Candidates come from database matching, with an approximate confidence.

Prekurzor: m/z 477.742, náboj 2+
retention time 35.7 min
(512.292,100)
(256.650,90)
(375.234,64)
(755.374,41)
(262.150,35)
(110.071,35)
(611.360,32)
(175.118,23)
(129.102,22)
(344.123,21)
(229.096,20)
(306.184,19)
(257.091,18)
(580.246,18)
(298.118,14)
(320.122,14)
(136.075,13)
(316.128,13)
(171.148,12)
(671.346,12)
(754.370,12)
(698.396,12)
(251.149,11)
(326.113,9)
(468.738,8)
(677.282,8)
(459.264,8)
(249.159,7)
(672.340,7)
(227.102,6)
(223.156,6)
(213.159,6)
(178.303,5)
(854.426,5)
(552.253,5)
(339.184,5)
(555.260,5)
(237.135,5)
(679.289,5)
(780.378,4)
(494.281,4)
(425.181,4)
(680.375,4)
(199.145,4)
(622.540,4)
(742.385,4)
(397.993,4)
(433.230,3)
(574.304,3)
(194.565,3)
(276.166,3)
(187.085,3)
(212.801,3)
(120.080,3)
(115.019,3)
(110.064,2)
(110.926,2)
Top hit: (+26.02)-EMGVHISR [80%]; else other [20%]
Annotated peaks: 110.071 = H immonium; 175.118 = y1; 223.156 = int(HI-CO); 237.135 = int(VH); 251.149 = int(HI); 256.650 = y4^2; 262.150 = y2; 306.184 = y5^2; 316.128 = a3; 326.113 = b3-H2O; 344.123 = b3; 375.234 = y3; 425.181 = b4-H2O; 468.738 = p-H2O^2; 494.281 = y4-H2O; 512.292 = y4; 580.246 = b5; 611.360 = y5

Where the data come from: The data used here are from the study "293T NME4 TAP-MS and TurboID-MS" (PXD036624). The sample analysed here came from Homo sapiens. Experimental condition: strain: HEK293T; material: cells; treatment: bait: NME4. Protease used: trypsin. Precursors were fragmented using HCD; instrument: Q Exactive HF.